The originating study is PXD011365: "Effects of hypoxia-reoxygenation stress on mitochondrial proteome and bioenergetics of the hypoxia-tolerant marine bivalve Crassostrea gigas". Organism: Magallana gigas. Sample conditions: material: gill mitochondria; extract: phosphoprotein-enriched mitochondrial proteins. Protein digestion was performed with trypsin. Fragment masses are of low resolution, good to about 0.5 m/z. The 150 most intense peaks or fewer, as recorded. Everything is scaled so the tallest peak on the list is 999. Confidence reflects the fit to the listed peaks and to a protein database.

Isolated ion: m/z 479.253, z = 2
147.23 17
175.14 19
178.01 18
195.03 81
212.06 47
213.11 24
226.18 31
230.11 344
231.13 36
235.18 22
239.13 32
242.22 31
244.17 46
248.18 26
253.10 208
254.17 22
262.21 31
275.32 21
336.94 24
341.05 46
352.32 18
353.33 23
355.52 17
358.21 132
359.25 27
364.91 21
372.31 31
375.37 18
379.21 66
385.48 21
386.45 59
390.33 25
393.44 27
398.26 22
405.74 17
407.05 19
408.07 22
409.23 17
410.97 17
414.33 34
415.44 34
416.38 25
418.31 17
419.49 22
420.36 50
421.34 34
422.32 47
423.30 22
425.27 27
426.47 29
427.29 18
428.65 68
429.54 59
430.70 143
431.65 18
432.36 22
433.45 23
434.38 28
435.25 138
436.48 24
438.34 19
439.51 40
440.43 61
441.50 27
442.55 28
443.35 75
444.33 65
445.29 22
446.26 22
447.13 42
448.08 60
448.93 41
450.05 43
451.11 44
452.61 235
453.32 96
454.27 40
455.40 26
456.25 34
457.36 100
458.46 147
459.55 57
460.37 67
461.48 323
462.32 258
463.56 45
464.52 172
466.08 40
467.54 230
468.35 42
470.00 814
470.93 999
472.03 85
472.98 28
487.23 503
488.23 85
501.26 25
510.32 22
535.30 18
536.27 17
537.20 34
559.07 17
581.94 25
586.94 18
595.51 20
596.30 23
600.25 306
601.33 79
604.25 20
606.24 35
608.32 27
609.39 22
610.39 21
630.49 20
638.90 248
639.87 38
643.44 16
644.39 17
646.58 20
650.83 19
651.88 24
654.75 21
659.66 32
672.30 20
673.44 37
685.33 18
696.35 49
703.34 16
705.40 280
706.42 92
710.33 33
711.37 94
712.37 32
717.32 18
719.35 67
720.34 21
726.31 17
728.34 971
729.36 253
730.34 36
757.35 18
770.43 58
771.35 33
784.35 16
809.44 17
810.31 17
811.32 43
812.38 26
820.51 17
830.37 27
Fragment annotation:
mz,ion
728.34,y6+
470.00,p-H2O++
487.23,y4+
230.11,b2+
600.25,y5+
729.36,y6+ isotope
358.21,b3+
711.37,y6-NH3+
488.23,y4+ isotope
601.33,y5+ isotope
696.35,b6+
212.06,b2-H2O+
811.32,b7+
710.33,y6-H2O+
712.37,y6-NH3+ isotope
359.25,b3+ isotope
812.38,b7+ isotope
Sequence: TQQLPQDK
Posterior probability: 99%
Modified residues: none
Chemical formula: C40H68N12O15
Theoretical neutral mass: 956.4927 Da
Stretches of unproven order: T1-Q2, P5-Q6